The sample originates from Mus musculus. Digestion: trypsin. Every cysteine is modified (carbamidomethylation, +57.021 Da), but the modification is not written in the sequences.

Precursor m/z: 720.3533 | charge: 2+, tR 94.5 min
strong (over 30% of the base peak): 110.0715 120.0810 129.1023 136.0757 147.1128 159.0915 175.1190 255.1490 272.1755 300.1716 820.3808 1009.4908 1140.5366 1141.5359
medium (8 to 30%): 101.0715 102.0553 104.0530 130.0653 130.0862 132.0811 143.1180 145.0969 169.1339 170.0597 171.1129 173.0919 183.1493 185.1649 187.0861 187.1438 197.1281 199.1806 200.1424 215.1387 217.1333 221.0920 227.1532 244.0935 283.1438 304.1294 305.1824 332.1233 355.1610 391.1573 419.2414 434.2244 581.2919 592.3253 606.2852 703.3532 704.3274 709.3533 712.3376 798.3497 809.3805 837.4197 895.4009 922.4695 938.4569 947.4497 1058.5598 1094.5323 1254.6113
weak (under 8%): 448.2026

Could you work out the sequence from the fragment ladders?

Taking the precursor at m/z 720.3533 with its charge of 2+, we get a neutral mass of 1438.692 Da.

y ladder, starting at 19.018 for water plus a proton, read from the C-terminus:
y1 147.1128: +128.0950 = K
y3 305.1824: +158.0696 = tentatively A + S, or G + T, order unknown
y4 434.2244: +129.0420 = E
y5 581.2919: +147.0675 = F
y6 709.3533: +128.0614 = Q
y7 837.4197: +128.0664 = Q
y8 938.4569: +101.0372 = T
y9 1009.4908: +71.0339 = A
y10 1140.5366: +131.0458 = M
Remaining mass between the last y ion and MH+: 299.16 = tentatively L/I + W, order unknown

These steps get as far as [gap 299.16]MATQQFE[gap 158.0696]K, leaving the gaps open.

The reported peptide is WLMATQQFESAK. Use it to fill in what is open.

299.16 Da is WL, whose residues add up to 299.163.
158.0696 Da is SA, whose residues add up to 158.069.
Its calculated mass is 1438.691 Da, and the precursor gives 1438.692.

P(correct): 0.99
Identified fragments:
147.11	y1
305.18	y3
434.22	y4
581.29	y5
709.35	y6
837.42	y7
938.46	y8
1009.49	y9
1140.54	y10
300.17	b2
129.10	y1-H2O
130.09	y1-NH3
820.38	y7-NH3
272.18	a2
101.07	imm Q
102.06	imm E
104.05	imm M
120.08	imm F
159.09	imm W
1141.54	y10 13C